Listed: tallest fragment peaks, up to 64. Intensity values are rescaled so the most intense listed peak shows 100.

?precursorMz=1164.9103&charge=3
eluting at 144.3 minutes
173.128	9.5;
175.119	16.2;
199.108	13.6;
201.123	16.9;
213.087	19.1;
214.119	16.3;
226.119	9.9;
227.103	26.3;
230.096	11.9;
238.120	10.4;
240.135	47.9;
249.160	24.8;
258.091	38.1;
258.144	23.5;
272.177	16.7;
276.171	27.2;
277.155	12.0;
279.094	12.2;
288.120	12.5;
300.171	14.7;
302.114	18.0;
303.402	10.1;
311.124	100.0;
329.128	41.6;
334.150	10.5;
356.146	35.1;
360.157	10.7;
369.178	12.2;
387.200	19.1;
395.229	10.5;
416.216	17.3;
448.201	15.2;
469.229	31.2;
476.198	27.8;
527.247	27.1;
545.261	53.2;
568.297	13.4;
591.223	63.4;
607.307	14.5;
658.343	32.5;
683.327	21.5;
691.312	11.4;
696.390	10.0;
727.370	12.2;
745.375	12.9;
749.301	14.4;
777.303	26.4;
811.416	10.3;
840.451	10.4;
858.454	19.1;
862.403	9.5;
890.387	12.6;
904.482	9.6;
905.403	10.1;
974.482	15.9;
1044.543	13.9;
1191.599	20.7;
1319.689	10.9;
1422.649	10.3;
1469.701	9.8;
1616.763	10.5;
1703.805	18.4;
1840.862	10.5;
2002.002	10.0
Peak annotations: 311.124 = y2, 288.120 = b3, 416.216 = b4, 545.261 = b5, 658.343 = b6, 745.375 = b7, 858.454 = b8, 1044.543 = b9, 1191.599 = b10, 1319.689 = b11, 2002.002 = b17, 527.247 = b5-H2O, 727.370 = b7-H2O, 840.451 = b8-H2O, 329.128 = PC[Carbamidomethyl]A internal, 356.146 = PEE internal, 469.229 = PEEL internal, 476.198 = PC[Carbamidomethyl]AF internal, 568.297 = PEELV internal, 591.223 = PC[Carbamidomethyl]AFD internal, 683.327 = PEELVD internal, 777.303 = PC[Carbamidomethyl]AFDW internal
Best match: SAEKEISLWFKPEELVDYKPC[Carbamidomethyl]AFDWIYE (prob. 0.90)
Formula: C165H234N34O48S | Monoisotopic mass: 3491.6635 Da | Mass error: +13.0 ppm | Intensity explained: 49% | Bond coverage: 11 of 27 | Order taken from the database: S1-E3, P12-D17, Y18-I26, Y27-E28

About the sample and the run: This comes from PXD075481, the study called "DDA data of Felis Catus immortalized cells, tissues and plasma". Derived from Felis catus. Sample details: material: brain tissue; health: healthy. Digest: trypsin. The spectra come from Q Exactive HF, and fragmentation was by HCD.